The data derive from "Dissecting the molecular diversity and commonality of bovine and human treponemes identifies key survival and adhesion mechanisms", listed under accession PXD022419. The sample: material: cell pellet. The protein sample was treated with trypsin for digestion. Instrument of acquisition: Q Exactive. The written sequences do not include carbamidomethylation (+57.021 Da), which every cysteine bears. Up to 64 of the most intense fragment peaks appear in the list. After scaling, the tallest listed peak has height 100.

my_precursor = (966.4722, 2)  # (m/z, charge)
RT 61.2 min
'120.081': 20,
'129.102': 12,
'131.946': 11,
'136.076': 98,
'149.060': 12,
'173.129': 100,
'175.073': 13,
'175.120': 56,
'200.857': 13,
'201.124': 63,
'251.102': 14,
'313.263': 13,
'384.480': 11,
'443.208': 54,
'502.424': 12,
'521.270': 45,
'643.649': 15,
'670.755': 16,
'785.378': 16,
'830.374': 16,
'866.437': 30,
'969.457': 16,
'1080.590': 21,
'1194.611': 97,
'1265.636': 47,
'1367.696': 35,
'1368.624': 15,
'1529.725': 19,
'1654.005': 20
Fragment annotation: 175.120 y1, 521.270 y5, 866.437 y8, 1080.590 y10, 1194.611 y11, 1265.636 y12, 201.124 b2, 173.129 a2, 136.076 Y immonium
ID: SISDYTANLTMTIGTTSR (prob. 90%)
Molecular formula: C80H134N22O31S; Calculated monoisotopic mass: 1930.9306 Da; Precursor mass error: -0.4 ppm; Intensity explained: 61%; Observed mass: 1930.930 Da; Residues whose order the peaks leave open: S1-I2, S3-T6, L9-T10, M11-I13, G14-S17